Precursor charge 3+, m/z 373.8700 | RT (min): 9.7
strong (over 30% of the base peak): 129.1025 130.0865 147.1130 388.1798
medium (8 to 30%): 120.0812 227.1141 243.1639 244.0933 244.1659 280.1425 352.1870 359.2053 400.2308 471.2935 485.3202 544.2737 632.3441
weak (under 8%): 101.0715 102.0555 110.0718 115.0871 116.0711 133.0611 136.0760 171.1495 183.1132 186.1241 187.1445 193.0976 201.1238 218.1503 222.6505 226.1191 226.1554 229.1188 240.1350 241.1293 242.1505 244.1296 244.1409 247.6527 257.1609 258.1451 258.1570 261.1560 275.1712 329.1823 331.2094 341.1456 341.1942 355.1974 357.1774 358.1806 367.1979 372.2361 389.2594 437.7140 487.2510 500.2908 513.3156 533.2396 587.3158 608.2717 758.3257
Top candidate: RRMDTDVVK
Posterior probability: 99%
Also possible: none close
Mods: none | Monoisotopic mass: 1118.5866 Da | Precursor mass error: +1.4 ppm | Cleavages seen: 4 of 8 | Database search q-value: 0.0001 | Source protein: Ubiquitin-conjugating enzyme E2 H (Ube2h, P62257) | Position in protein: 9-17 | Measured neutral mass: 1118.588 Da | Residues whose order the peaks leave open: R1-D4, T5-D6
Peaks accounted for: y1-H2O at 129.10; y1-NH3 at 130.09; y1 at 147.11; b4^2 at 280.14; b6^2 at 388.18; b7^2 at 437.71; b8^2 at 487.25; b6-NH3 at 758.33

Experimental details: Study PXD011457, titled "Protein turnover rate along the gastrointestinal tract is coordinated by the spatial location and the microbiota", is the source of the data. The sample analysed here came from Mus musculus. The proteins had been digested by trypsin. Fragmentation mode: HCD.